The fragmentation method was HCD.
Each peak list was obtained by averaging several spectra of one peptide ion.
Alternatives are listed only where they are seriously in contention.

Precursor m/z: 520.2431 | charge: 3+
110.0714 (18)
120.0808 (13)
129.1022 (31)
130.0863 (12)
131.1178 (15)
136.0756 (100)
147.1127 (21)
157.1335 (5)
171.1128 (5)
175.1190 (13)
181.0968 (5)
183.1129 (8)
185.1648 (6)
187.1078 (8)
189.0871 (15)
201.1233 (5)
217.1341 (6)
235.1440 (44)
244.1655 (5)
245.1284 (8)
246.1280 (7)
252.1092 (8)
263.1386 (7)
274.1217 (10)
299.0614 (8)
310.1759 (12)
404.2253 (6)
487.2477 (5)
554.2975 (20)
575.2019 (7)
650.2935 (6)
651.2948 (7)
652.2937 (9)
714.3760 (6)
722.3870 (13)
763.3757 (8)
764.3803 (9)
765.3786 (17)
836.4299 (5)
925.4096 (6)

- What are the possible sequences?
  YVYC(cam)HNPAPFYK, secure

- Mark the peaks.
  - y1, 147.1127
- y2, 310.1759
- y4, 554.2975
- y6, 722.3870
- y7, 836.4299
- y8^2, 487.2477
- b2, 263.1386
- y1-H2O, 129.1022
- y1-NH3, 130.0863
- b2-H2O, 245.1284
- a2, 235.1440
- int HN, 252.1092
- int YC(cam)HN, 575.2019
- H immonium, 110.0714
- F immonium, 120.0808
- Y immonium, 136.0756